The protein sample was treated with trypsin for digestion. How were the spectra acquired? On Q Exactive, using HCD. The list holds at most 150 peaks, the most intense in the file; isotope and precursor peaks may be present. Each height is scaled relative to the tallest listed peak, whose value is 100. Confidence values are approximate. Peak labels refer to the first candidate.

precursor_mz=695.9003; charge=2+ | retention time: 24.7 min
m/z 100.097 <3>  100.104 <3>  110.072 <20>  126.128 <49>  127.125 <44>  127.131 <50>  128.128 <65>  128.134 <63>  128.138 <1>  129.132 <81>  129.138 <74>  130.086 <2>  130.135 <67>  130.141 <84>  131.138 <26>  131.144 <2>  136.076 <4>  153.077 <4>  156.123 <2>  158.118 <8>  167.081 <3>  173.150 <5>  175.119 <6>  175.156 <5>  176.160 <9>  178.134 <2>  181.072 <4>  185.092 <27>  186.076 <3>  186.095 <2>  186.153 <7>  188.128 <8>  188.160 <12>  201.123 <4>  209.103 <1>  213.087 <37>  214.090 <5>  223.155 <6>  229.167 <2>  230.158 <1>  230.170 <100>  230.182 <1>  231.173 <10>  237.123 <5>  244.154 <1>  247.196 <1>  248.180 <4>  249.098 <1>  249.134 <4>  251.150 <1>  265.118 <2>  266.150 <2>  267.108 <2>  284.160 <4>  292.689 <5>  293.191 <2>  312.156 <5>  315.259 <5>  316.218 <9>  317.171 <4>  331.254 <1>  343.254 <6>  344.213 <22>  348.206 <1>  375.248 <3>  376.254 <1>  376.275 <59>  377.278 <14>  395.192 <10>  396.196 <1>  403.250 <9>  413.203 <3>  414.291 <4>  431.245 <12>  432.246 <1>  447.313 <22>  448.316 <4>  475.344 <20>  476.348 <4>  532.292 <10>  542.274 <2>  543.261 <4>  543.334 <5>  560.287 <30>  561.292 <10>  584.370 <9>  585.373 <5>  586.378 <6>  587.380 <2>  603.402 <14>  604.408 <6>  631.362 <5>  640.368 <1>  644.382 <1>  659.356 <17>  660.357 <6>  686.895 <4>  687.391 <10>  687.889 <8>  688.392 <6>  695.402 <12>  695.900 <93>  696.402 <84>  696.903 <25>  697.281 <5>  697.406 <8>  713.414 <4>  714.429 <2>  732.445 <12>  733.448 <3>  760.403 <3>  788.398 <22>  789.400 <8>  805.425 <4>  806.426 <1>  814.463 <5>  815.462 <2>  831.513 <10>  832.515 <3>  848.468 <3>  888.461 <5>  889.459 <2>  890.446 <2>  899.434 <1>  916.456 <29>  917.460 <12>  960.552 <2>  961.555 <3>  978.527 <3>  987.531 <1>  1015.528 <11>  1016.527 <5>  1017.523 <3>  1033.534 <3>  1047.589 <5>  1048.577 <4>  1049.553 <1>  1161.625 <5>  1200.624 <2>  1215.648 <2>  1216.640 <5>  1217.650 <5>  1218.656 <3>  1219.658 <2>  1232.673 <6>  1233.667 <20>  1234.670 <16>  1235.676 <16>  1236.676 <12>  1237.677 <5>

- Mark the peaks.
  y1 (376.28), y2 (475.34), y3 (603.40), y4 (732.45), y5 (831.51), y6 (960.55), y7 (1047.59), b1 (344.21), b2 (431.25), b3 (560.29), b4 (659.36), b5 (788.40), b6 (916.46), b7 (1015.53), y3-NH3 (586.38), y4-H2O (714.43), b3-H2O (542.27), b3-NH3 (543.26), b6-NH3 (899.43), a1 (316.22), a2 (403.25), a3 (532.29), a4 (631.36), a5 (760.40), a6 (888.46), a7 (987.53), precursor-H2O^2 (686.90), precursor-NH3^2 (687.39), precursor^2 (695.90), tag ion (230.17), reporter ion (126.13), reporter ion (127.13), reporter ion (127.13), reporter ion (128.13), reporter ion (128.13), reporter ion (128.14), reporter ion (129.13), reporter ion (129.14), reporter ion (130.14), reporter ion (130.14), reporter ion (131.14), reporter ion (131.14), tag ion isotope (231.17), y1 isotope (377.28), b2 isotope (432.25), y2 isotope (476.35), b3 isotope (561.29), y3-NH3 isotope (587.38), y3 isotope (604.41), b4 isotope (660.36), precursor-NH3^2 isotope (687.89), precursor-NH3^2 2nd isotope (688.39), precursor^2 isotope (696.40), precursor^2 2nd isotope (696.90), precursor^2 3rd isotope (697.41), y4 isotope (733.45), b5 isotope (789.40), y5 isotope (832.52), a6 isotope (889.46), b6 isotope (917.46), b7 isotope (1016.53), b7 2nd isotope (1017.52)

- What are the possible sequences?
  [TMT6plex]-NSEVEQVK[TMT6plex]
Conf.: 99%

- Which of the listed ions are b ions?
  b1, b2, b3, b4, b5, b6 and b7.

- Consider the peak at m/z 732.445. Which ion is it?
  m/z 732.445, ion y4, the last 4 residues (EQVK), charge 1+.

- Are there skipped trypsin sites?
  There are none.

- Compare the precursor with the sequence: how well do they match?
  We calculate m/z 695.9007, so the error is -0.6 ppm.